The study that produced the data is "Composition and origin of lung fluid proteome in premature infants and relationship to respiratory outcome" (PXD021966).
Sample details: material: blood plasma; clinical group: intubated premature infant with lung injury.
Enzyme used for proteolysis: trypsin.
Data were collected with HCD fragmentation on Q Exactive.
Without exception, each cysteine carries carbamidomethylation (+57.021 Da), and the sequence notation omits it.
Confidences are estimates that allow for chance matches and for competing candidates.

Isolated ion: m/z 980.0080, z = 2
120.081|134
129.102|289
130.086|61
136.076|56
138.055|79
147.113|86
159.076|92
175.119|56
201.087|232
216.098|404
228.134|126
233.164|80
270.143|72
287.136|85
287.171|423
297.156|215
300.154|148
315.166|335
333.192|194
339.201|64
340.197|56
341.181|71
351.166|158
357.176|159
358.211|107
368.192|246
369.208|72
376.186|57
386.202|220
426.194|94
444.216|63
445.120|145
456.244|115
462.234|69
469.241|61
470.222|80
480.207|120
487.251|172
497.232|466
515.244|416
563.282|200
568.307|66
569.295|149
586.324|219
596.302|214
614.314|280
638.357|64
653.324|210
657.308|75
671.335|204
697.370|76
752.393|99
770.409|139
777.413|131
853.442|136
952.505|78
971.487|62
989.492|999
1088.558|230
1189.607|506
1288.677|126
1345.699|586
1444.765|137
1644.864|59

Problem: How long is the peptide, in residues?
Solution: 19 residues long.

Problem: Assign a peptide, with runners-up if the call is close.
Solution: SAGVAEVGVTVPDTITEWK (0.99)

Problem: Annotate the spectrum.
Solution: y1-H2O = 129.102, y1-NH3 = 130.086, y1 = 147.113, b2 = 159.076, internal AE = 201.087, b3 = 216.098, internal AGV = 228.134, a4 = 287.171, b4-H2O = 297.156, internal VAE = 300.154, b4 = 315.166, y2 = 333.192, internal GVAE = 357.176, a5 = 358.211, b5-H2O = 368.192, b5 = 386.202, y3 = 462.234, a6 = 487.251, b6-H2O = 497.232, b6 = 515.244, y4 = 563.282, b7-H2O = 596.302, b7 = 614.314, b8-H2O = 653.324, internal PDTITE = 657.308, b8 = 671.335, b9-H2O = 752.393, b9 = 770.409, y6 = 777.413, b10-H2O = 853.442, b11-H2O = 952.505, parent-NH3²⁺ = 971.487, y8 = 989.492, y9 = 1088.558, y10 = 1189.607, y11 = 1288.677, y12 = 1345.699, y13 = 1444.765